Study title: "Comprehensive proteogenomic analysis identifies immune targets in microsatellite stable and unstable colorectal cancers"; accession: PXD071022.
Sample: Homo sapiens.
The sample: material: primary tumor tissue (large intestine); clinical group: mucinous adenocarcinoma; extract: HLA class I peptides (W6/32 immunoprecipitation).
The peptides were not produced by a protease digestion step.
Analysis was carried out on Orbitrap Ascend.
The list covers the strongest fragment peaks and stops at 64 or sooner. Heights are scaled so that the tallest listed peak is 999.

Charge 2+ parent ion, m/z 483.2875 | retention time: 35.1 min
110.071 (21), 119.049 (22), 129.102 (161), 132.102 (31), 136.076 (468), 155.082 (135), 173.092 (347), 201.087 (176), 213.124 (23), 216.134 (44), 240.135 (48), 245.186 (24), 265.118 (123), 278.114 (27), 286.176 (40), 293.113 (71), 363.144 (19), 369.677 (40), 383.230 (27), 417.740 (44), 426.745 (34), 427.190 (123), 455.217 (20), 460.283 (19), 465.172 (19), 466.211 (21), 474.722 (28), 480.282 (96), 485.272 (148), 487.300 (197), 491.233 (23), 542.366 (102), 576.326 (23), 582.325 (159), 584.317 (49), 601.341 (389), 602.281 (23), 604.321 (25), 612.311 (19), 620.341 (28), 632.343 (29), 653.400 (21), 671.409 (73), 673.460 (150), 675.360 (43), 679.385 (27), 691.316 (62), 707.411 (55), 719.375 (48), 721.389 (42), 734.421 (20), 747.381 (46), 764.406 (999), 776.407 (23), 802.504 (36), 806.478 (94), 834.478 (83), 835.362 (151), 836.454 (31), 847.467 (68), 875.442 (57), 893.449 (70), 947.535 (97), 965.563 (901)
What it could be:
  YEKKATLI [0.98]
Mods: none
Elemental formula: C45H76N10O13
Calculated monoisotopic mass: 964.5593 Da
Precursor mass error: +1.2 ppm
Explained intensity: 31%
Bond coverage: 5 of 7
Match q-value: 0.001
Protein: Kinetochore protein NDC80 homolog (NDC80, O14777)
Position in protein: 630-637
Observed mass: 964.560 Da
Residues the ladder does not order: K3-A5
Fragment matches:
132.102 y1
136.076 imm. Y
245.186 y2
265.118 a2
293.113 b2
417.740 b7++
620.341 b5
673.460 y6
721.389 b6
802.504 y7
806.478 a7
834.478 b7
965.563 precursor
Apparently also in the isolation window: KEQVPPPAV (2+), giving y3 286.176, y4 383.230, y5 480.282, b4 485.272, b5 582.325, y7 707.411, y8 836.454, b8 847.467